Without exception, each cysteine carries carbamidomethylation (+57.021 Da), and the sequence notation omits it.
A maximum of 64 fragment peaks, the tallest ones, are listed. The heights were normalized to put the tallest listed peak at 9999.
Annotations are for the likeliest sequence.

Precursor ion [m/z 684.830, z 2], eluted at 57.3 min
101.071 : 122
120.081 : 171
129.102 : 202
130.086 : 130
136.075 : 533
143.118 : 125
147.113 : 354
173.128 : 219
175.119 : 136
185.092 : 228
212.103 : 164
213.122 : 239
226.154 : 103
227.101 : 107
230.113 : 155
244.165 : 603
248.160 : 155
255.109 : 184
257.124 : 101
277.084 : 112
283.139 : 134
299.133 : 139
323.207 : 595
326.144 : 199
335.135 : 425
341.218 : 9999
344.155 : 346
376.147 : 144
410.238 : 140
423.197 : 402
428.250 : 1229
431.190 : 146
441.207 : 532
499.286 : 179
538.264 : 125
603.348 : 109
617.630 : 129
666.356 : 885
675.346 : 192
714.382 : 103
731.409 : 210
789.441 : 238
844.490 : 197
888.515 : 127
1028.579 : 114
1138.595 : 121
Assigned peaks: 175.119 is y1+, 789.441 is y7+, 888.515 is y8+, 277.084 is b2+, 1028.579 is y10-CH4SO+
Interpretation: M[+15.9949]EGM[+15.9949]VTDLTLAR
P(correct): 90%
Chemical formula: C55H97N15O21S2
Monoisotopic mass: 1367.6425 Da
Cleavages seen: 4 of 11
Protein match: Cullin-1 (AXG93_2167s1120, A0A176W563)
Residues: 567-578
Protein's organism: Marchantia polymorpha
Observed mass: 1367.645 Da
Residues the ladder does not order: M1-E2, G3-M4, T6-A11

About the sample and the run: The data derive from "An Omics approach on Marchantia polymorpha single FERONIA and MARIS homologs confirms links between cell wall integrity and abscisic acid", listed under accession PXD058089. Sample from Marchantia polymorpha. Recorded for this sample: run type: fraction series; material: thallus with rhizoids; pooled conditions: Tak-1, Tak-2, Mpfer-1, Mpmri-1; extract: strong cation exchange fractionation; fraction: SCX fraction 5. Protein cleavage by trypsin. Measured on Q Exactive Plus (HCD).